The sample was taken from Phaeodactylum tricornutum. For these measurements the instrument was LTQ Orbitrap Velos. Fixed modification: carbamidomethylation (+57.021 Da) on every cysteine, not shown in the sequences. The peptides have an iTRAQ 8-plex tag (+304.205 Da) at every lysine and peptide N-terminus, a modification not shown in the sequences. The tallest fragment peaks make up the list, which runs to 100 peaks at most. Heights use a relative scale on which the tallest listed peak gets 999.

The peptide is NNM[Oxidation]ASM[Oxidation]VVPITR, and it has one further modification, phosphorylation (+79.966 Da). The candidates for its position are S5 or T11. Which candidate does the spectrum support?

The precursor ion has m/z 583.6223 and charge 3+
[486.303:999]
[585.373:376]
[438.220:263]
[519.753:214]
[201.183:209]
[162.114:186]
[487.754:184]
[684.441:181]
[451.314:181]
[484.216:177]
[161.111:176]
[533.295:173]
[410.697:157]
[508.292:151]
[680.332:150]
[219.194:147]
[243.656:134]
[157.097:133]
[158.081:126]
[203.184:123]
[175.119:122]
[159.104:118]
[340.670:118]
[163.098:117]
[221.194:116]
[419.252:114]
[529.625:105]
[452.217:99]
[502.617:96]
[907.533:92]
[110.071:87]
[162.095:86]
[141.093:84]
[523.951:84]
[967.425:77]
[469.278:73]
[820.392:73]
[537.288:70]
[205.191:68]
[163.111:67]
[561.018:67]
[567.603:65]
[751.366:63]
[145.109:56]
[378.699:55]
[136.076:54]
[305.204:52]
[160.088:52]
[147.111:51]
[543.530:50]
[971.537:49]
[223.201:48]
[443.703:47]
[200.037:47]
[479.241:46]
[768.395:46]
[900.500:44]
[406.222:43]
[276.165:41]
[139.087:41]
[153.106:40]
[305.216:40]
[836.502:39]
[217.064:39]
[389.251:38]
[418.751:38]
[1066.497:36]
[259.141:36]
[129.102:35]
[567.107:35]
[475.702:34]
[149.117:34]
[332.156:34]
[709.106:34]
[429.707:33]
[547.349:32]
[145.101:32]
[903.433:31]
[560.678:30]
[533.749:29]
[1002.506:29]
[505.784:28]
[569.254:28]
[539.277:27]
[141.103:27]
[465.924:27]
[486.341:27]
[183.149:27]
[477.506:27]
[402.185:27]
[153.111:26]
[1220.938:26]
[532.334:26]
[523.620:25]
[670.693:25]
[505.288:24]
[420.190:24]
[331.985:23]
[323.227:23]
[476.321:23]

Modified at S5: NNM[Oxidation]AS[Phospho]M[Oxidation]VVPITR. Localization to S5 is in line with y4 at 486.303, y5 at 585.373 and y6 at 684.441; localization to T11 is not.

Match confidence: firm, 99%
What each peak is:
- y4, 486.30
- y5, 585.37
- y6, 684.44
- b2, 533.30
- b3, 680.33
- y4 2+, 243.66
- y1, 175.12
- b1, 419.25
- b6-H3PO4, 967.43
- y4-NH3, 469.28
- b5-H3PO4, 820.39
- b4, 751.37
- y9-H3PO4, 971.54
- y8-H3PO4, 900.50
- y2, 276.17
- whole tag, 305.22
- y3, 389.25
- b7-H3PO4, 1066.50
- y2-NH3, 259.14